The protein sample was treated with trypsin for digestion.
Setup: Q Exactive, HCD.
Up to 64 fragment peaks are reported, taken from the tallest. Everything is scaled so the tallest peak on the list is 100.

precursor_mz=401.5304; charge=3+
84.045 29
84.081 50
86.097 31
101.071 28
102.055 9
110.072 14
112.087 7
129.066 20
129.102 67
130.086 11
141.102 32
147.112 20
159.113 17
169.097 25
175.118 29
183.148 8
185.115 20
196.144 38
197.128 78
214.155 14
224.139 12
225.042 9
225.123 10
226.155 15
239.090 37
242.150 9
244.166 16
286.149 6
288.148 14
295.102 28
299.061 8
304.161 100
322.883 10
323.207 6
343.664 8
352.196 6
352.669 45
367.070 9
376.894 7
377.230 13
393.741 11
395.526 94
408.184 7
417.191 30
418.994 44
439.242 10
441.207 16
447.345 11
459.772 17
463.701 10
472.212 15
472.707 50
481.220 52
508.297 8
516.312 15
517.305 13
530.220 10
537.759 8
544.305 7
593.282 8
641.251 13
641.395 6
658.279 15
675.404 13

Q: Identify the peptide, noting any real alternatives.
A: QIQEERDER
Probability: 99%

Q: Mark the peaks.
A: imm E-H2O 84.045; imm L/I 86.097; a1 101.071; imm E 102.055; imm R-NH3 112.087; y1 175.118; a2 214.155; b2-H2O 224.139; b2-NH3 225.123; b2 242.150; y2-H2O 286.149; y4++ 288.148; y2 304.161; y5-H2O++ 343.664; b3-H2O 352.196; y5++ 352.669; precursor-H2O+++ 395.526; y6-H2O++ 408.184; y6++ 417.191; b7-H2O++ 441.207; y7-H2O++ 472.212; y7-NH3++ 472.707; y7++ 481.220; int(EERD) 530.220; y8++ 537.759

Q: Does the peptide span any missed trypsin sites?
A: Missed after R6; count 1.